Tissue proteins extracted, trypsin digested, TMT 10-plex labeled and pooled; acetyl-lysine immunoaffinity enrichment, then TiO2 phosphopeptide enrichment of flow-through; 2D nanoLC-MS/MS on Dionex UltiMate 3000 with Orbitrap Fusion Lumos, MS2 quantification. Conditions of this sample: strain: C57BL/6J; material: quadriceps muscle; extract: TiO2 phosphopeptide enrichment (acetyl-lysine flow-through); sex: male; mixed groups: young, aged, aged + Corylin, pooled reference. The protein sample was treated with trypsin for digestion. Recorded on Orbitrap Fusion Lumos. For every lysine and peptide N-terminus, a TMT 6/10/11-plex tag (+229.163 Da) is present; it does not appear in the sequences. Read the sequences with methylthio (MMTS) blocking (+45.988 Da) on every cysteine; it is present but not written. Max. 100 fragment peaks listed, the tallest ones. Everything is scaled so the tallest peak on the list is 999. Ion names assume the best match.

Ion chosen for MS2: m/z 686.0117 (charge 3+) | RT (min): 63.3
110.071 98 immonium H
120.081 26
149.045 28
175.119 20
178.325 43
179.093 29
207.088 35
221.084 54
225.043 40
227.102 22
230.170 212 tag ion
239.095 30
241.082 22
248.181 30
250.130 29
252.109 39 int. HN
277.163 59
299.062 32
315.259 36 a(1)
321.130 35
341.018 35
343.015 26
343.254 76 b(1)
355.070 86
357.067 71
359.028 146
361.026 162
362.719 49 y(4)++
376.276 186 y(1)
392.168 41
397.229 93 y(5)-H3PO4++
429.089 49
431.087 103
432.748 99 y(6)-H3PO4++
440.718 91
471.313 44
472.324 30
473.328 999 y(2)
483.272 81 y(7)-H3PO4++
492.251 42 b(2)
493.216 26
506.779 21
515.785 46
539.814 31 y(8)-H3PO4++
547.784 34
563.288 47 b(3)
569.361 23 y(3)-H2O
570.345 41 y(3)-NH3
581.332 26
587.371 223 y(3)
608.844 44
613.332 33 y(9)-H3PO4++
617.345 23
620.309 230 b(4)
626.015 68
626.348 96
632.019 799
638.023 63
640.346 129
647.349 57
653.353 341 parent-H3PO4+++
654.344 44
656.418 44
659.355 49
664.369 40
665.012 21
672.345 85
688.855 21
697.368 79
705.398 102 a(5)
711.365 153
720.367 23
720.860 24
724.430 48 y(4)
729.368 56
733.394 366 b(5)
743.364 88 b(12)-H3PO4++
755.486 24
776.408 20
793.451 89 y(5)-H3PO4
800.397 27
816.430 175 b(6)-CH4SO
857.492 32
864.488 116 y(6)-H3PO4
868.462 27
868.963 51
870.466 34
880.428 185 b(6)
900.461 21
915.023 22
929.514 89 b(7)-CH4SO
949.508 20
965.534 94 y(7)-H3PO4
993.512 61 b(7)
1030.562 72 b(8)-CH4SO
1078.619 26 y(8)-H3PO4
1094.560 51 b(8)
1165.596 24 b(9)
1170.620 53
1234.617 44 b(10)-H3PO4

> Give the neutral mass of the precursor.
2055.013 Da, calculated as (m/z − 1.00728) × 3.

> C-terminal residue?
K, lysine.

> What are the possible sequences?
LCAGIM(+15.99)ITAS(+79.97)HNPK
Certainty: 99%